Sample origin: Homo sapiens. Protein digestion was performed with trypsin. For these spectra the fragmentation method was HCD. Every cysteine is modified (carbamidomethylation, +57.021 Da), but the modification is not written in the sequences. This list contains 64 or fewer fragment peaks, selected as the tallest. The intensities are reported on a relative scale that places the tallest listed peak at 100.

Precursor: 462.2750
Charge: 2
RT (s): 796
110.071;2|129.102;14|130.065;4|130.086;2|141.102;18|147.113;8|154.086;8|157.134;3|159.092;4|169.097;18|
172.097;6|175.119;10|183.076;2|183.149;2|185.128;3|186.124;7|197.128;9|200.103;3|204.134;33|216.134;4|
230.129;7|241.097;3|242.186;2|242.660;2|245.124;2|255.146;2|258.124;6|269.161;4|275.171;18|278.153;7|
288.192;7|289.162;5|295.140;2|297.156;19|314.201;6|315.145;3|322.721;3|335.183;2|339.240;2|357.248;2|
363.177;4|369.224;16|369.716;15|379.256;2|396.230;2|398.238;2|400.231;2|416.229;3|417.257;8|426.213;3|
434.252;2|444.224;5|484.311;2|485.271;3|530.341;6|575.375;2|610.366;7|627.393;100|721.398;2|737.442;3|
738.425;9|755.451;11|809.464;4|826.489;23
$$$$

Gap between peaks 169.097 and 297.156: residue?
Peak-to-peak difference 128.059; matches glutamine (Q), residue mass 128.059.

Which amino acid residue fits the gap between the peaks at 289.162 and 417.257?
Between the peaks lies a gap of 128.095, matching lysine (K), for which the residue mass is 128.095.

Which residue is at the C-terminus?
R = arginine.

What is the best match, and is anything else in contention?
PAQPLKNR
Posterior probability: 99%

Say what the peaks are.
141.102 a(2); 169.097 b(2); 175.119 y(1); 200.103 int. AQ; 242.186 int. LK; 269.161 a(3); 289.162 y(2); 297.156 b(3); 314.201 y(5)++; 339.240 int. PLK; 369.716 y(6)-NH3++; 400.231 y(3)-NH3; 417.257 y(3); 530.341 y(4); 610.366 y(5)-NH3; 627.393 y(5); 738.425 y(6)-NH3; 755.451 y(6); 809.464 y(7)-NH3; 826.489 y(7)

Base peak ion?
m/z 627.393, ion y(5), the last 5 residues (PLKNR), charge 1+.

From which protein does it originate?
Carbonic anhydrase 2 (CA2, P00918), residues 246 to 253.

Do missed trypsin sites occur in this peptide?
The enzyme failed to cut after K6, giving a count of 1.

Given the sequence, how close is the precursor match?
The calculated m/z is 462.2747, so the error is +0.6 ppm.